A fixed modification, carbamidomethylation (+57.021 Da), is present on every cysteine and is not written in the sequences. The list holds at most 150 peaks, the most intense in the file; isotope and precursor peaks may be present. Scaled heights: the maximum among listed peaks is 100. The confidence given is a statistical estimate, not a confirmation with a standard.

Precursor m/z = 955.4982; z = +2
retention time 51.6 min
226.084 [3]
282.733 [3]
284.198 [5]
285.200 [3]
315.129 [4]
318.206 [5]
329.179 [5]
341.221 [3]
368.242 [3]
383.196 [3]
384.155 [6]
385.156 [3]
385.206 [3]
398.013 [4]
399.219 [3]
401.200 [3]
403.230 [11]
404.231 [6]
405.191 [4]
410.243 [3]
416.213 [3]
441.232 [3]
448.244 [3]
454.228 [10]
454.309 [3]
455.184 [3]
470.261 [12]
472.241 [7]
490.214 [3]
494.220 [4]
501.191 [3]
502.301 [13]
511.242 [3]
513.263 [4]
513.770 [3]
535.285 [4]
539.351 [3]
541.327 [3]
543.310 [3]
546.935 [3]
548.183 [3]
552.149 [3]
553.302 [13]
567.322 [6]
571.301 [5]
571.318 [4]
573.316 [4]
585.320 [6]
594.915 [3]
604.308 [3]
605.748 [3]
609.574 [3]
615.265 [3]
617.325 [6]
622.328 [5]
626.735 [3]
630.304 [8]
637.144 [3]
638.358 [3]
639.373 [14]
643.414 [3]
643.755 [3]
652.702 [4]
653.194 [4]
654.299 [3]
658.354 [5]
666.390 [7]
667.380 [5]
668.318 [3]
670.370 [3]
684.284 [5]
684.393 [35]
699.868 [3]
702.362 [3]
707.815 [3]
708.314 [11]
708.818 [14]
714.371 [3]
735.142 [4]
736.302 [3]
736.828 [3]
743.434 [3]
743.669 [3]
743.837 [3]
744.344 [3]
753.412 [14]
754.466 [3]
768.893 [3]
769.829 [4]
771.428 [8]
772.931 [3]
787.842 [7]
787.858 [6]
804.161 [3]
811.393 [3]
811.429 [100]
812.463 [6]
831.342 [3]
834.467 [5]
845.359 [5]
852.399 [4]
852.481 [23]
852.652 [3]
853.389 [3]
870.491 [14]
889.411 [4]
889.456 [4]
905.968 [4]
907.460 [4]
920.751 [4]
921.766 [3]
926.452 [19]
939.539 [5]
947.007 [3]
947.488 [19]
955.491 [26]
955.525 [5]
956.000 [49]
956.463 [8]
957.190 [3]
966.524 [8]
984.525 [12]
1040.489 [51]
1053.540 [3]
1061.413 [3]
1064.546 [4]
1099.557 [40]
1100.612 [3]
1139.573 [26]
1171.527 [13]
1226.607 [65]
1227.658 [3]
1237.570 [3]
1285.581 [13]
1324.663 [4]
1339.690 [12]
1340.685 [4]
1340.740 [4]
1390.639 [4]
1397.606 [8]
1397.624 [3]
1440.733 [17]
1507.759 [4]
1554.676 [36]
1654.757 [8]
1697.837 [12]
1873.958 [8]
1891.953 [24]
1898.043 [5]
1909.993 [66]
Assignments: {"403.23": "y3 +LDR", "502.30": "y4 +V", "617.33": "y5 +D", "714.37": "y6 +P", "811.43": "y7 +P", "926.45": "y8 +D", "1040.49": "y9 +N", "1139.57": "y10 +V", "1226.61": "y11 +S", "1339.69": "y12 +L", "1440.73": "y13 +T", "1697.84": "y16 +AGE", "905.97": "y17++ +L", "284.20": "b3 +VLA", "341.22": "b4 +G", "470.26": "b5 +E", "571.30": "b6 +T", "684.39": "b7 +L", "771.43": "b8 +S", "870.49": "b9 +V", "984.53": "b10 +N", "1099.56": "b11 +D", "1507.76": "b15", "553.30": "b6-H2O", "666.39": "b7-H2O", "753.41": "b8-H2O", "852.48": "b9-H2O", "966.52": "b10-H2O", "543.31": "a6", "743.43": "a8", "955.49": "p++", "1909.99": "p", "401.20": "int(GETL)", "404.23": "y3 M+1", "956.00": "p++ M+1", "1340.69": "y12 M+1"}
Top candidate: VLAGETLSVNDPPDVLDR
ID confidence: near certain
PTMs: none | Monoisotopic mass: 1908.9793 Da | Error: +1.3 ppm | Backbone bonds with an ion: 15 of 17 | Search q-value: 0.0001

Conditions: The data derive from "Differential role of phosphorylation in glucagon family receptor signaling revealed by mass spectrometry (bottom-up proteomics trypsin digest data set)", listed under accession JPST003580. Species sampled: Homo sapiens. Proteins were proteolysed with trypsin.